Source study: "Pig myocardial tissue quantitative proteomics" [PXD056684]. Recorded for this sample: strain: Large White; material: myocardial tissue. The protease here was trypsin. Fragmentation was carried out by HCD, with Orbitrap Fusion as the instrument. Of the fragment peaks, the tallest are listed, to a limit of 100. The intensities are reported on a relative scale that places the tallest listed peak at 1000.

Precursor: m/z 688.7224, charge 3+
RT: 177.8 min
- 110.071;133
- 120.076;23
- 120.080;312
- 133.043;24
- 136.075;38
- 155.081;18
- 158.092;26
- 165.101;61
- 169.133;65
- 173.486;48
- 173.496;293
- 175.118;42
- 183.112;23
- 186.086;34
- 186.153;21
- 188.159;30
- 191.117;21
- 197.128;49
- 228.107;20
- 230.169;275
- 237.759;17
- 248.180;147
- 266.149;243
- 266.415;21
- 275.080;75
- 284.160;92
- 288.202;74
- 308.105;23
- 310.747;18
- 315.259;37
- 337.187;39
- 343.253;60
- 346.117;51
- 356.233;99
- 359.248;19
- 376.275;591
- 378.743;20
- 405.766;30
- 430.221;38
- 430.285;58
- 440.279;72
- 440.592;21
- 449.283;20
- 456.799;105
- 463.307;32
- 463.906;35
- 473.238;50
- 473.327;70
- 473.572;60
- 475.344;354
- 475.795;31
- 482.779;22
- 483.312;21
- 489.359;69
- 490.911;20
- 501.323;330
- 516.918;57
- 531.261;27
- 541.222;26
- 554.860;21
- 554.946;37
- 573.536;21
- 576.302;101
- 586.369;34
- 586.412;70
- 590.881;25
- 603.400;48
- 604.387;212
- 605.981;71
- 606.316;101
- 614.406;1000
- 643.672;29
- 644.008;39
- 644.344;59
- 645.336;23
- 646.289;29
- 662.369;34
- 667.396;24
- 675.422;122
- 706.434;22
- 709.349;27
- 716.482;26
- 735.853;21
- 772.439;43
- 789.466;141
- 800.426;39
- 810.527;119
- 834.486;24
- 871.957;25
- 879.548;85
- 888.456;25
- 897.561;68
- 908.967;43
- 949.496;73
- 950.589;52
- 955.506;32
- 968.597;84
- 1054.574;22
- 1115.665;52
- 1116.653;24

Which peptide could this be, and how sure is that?
#1 (tmt)-LSAIPVSAFC(cam)NAEVK(tmt)	99%

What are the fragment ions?
b4 (614.41), y1 (376.28), y2 (475.34), b3 (501.32), imm(F) (120.08), tag ion (230.17), int PVS-18 (266.15), y3 (604.39), y5 (789.47), y4 (675.42), b6 (810.53), int PVS (284.16), b7-18 (879.55), b8 (968.60), int C(cam)N (275.08), y6 (949.50), a3 (473.33), a4 (586.41), b7 (897.56), int PV-28 (169.13), b1 (343.25), b2 (430.29), b8-18 (950.59), b9 (1115.67), int C(cam)NA (346.12), int PV (197.13), y5-17 (772.44), a1 (315.26), int NA (186.09), int NA-28 (158.09), imm(C(cam)) (133.04), int FC(cam) (308.11), b3-18 (483.31), y1-17 (359.25)